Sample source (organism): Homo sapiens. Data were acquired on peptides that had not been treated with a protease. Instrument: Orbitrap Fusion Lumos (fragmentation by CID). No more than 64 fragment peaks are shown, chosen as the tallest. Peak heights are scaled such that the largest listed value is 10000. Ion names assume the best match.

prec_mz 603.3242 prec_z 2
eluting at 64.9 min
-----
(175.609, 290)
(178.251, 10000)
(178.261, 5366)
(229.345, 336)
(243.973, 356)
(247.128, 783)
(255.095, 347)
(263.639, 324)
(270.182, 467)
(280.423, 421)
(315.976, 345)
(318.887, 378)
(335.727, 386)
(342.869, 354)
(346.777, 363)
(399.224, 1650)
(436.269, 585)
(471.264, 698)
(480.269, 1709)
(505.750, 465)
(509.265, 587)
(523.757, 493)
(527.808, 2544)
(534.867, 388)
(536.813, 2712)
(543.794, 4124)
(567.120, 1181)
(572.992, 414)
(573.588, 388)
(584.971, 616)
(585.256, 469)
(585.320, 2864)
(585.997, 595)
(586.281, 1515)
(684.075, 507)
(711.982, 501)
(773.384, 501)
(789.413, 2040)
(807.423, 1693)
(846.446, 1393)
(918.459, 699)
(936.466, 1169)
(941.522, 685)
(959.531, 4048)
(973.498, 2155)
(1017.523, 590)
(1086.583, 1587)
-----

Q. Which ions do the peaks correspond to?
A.
y7	807.423
y8 +E	936.466
b3 +AVV	270.182
b4 +E	399.224
b7 +PYN	773.384
b9 +SI	973.498
b10 +L	1086.583
y7-18	789.413
y8-18	918.459
y9-18	1017.523

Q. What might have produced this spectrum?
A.
1. AVVEPYNSILT [high]

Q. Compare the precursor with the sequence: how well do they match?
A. Error -0.1 ppm vs. calculated m/z 603.3243.